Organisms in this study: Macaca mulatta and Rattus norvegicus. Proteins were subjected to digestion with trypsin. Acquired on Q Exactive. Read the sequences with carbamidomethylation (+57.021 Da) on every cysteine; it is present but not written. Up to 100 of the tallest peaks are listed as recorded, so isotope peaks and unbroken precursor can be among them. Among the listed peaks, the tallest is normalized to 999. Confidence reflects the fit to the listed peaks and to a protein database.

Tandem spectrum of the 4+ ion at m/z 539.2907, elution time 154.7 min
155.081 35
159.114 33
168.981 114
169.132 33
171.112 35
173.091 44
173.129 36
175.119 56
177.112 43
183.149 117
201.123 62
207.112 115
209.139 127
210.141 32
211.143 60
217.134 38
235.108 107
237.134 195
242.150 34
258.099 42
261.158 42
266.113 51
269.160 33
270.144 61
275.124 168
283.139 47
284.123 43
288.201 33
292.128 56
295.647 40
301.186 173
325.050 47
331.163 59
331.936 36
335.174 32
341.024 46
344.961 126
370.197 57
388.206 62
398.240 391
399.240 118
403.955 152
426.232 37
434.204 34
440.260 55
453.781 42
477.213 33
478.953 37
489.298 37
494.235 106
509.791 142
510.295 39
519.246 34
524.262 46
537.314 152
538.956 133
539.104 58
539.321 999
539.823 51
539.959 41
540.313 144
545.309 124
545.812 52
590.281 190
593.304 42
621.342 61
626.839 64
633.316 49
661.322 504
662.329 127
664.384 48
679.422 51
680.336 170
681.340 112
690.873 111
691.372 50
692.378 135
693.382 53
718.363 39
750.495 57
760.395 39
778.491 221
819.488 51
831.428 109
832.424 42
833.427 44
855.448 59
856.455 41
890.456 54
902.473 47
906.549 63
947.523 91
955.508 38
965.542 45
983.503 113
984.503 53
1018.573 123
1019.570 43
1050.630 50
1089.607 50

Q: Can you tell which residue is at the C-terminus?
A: Lysine (K)

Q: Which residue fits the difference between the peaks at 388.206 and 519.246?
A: The gap is 131.040, which matches methionine (M), residue mass 131.040.

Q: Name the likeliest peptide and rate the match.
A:
- HHLMAALGAYAAQRPPAPPGK	99%

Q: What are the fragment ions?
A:
- b6+, 661.32
- y4+, 398.24
- b5+, 590.28
- y3+, 301.19
- b2+, 275.12
- y10++, 509.79
- b6+ isotope, 662.33
- y11++, 545.31
- y10+, 1018.57
- y4+ isotope, 399.24
- y14++, 690.87
- b8+, 831.43
- y9+, 947.52
- y12++, 626.84
- b3+, 388.21
- b6++, 331.16
- b3-H2O+, 370.20
- int(GAY), 292.13
- y11++ isotope, 545.81
- y8+, 819.49
- y11+, 1089.61
- y14++ isotope, 691.37
- b9+, 902.47
- b10-H2O++, 524.26
- b8+ 2nd isotope, 833.43
- y10+ isotope, 1019.57
- b8+ isotope, 832.42
- b5++, 295.65
- y10++ isotope, 510.30
- int(YAAQ), 434.20
- b4+, 519.25
- int(ALG), 242.15

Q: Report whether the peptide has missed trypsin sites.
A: No.

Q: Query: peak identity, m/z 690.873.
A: Ion y14++ is the peak at m/z 690.873: the last 14 residues (GAYAAQRPPAPPGK), charge 2+.

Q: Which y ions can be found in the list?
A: y3, y4, y8, y9, y10, y11, y12 and y14.

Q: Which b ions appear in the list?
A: b2, b3, b4, b5, b6, b8 and b9.